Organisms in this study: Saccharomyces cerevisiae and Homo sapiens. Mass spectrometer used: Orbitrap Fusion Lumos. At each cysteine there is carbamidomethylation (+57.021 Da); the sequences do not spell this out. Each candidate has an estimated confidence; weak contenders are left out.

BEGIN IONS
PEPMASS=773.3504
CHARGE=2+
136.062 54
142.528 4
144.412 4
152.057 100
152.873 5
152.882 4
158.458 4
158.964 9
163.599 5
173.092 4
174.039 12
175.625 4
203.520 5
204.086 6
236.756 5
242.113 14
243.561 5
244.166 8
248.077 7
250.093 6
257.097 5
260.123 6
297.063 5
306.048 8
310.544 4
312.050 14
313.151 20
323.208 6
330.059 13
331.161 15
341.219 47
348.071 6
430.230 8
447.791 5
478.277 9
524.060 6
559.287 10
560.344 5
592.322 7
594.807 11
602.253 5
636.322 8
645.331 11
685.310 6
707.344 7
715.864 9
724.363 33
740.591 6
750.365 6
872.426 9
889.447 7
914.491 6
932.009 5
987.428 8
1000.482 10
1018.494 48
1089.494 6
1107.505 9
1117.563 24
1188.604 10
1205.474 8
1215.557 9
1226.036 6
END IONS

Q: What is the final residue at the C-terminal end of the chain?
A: K, lysine.

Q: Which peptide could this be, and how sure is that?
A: ASTAVES(+79.97)LDNHPPK [confident]

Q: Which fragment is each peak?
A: 173.092 internal-TA, 242.113 b3-H2O, 244.166 y2, 260.123 b3, 313.151 b4-H2O, 323.208 y3-H2O, 331.161 b4, 341.219 y3, 430.230 b5, 478.277 y4, 592.322 y5, 594.807 y11-H3PO4++, 645.331 y12-H3PO4++, 685.310 y12-H2O++, 707.344 y6, 724.363 parent-H3PO4++, 889.447 y8-H3PO4, 987.428 y8, 1018.494 y9-H3PO4, 1107.505 b11-H3PO4, 1117.563 y10-H3PO4, 1188.604 y11-H3PO4, 1205.474 b11, 1215.557 y10

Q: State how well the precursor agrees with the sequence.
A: The mass error is -0.6 ppm, as the calculated m/z is 773.3509.

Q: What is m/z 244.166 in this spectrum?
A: m/z 244.166, ion y2, the last 2 residues (PK), charge 1+.